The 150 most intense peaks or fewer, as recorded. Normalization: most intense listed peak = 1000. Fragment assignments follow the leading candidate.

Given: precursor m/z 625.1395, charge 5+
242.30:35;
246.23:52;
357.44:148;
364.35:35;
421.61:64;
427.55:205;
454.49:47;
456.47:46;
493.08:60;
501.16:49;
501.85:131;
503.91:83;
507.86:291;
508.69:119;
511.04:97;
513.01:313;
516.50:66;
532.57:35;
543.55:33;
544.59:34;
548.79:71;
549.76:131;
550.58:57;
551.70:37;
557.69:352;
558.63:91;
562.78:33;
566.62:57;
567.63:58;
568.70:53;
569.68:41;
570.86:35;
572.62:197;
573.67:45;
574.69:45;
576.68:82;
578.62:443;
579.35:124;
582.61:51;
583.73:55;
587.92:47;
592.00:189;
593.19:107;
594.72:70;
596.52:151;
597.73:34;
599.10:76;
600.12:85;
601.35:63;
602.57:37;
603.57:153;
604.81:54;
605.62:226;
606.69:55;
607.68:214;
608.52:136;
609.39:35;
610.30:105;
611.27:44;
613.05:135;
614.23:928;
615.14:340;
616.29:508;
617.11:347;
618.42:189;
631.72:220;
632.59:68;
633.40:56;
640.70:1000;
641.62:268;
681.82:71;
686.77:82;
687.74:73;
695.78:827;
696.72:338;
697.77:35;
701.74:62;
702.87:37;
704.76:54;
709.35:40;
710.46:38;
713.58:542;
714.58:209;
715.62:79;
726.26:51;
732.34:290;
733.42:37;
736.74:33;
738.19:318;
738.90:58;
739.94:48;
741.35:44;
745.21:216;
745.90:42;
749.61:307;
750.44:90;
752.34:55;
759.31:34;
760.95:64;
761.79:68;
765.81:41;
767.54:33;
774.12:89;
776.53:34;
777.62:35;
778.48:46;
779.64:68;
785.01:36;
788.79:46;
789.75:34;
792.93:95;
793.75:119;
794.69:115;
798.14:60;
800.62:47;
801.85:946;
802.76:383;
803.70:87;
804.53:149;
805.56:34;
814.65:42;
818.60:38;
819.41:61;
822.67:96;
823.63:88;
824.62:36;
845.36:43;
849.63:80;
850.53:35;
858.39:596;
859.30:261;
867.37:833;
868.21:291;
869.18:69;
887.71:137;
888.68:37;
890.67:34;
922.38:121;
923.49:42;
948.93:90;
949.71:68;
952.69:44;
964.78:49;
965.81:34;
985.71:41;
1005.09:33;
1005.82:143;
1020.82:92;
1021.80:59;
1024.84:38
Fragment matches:
616.29 y5
713.58 y6 +P
357.44 y6++
592.00 y11++
507.86 y14+++ +LKP
867.37 y16++ +PD
578.62 y16+++
557.69 b10++
614.23 b11++ +L
695.78 b12++ +Y
801.85 b14++ +PD
858.39 b15++ +L
922.38 b16++ +K
714.58 y6 M+1
What it could be:
1) KPSRPSSPYILYPDLKPPSSPTPSRPEK	99%
Modifications: none
Formula: C142H225N37O42
Calculated mass: 3120.6608 Da
Intensity explained: 34%
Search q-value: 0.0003
Order taken from the database: K1-I10, P13-D14, P18-T22, S24-K28

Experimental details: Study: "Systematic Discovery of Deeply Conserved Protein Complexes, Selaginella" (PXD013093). organism=Selaginella moellendorffii. Sample conditions: run type: fraction series; material: green tissue; extract: native protein extract, size exclusion chromatography; fraction: SEC fraction 20. Proteolytic enzyme: trypsin. MS instrument: Orbitrap Fusion Lumos. Fragment tolerance: 0.5 m/z.